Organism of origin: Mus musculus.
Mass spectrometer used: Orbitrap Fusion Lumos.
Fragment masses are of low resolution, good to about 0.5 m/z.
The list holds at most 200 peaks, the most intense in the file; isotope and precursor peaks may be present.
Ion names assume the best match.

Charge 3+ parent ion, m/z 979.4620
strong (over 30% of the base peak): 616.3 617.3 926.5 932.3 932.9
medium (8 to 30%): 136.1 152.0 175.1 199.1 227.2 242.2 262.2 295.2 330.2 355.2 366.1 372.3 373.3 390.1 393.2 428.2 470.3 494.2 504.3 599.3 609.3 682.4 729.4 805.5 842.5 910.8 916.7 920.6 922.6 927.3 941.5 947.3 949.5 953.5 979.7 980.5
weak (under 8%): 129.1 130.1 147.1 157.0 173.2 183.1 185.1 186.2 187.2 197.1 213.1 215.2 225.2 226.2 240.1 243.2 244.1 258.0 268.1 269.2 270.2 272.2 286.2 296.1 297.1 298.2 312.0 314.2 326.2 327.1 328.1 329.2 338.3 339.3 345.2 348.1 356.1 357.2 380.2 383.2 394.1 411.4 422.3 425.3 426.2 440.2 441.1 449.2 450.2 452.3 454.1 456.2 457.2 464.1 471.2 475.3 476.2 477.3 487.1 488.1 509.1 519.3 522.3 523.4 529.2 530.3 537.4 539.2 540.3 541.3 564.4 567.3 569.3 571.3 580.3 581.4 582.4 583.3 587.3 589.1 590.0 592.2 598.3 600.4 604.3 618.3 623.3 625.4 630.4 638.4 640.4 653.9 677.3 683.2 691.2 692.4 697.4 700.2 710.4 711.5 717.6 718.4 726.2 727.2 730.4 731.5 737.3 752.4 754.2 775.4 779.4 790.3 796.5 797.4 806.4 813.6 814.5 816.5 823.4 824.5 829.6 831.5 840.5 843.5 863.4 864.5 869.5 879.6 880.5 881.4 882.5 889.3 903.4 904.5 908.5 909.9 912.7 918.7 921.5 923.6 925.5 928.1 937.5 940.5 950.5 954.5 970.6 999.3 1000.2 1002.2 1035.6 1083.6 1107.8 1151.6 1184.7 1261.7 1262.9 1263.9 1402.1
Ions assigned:
- 147.1: y1 +K
- 262.2: y2 +D
- 390.1: y3 +Q
- 519.3: y4 +E
- 616.3: y5 +P
- 729.4: y6 +L
- 842.5: y7 +L
- 970.6: y8 +Q
- 1083.6: y9 +I
- 1184.7: y10 +T
- 393.2: b3 +S[Phospho]PQ
- 464.1: b4 +A
- 592.2: b5 +Q
- 682.4: b14^2+
- 372.3: y3-18
- 373.3: y3-17
- 599.3: y5-17
- 953.5: y8-17
- 295.2: b3-98
- 366.1: b4-98
- 494.2: b5-98
- 609.3: b6-98
- 823.4: b8-98
- 1151.6: b12-98
- 947.3: prec-98^3+
- 394.1: b3 iso1
- 600.4: y5-17 iso1
- 617.3: y5 iso1
- 730.4: y6 iso1
- 843.5: y7 iso1
- 954.5: y8-17 iso1
Likeliest peptide: S[Phospho]PQAQDTLGSLAGGQTGCTIQLLPEQDK (confidence 0.90); SPQAQDT[Phospho]LGSLAGGQTGCTIQLLPEQDK (confidence 0.05)
The doubt is over which residue is modified.
Calculated monoisotopic mass: 2935.3634 Da
Share of listed intensity explained: 26%
Taxon: Mus musculus
Neutral mass: 2935.364 Da
Residues the ladder does not order: S1-Q3, D6-G14, Q15-C18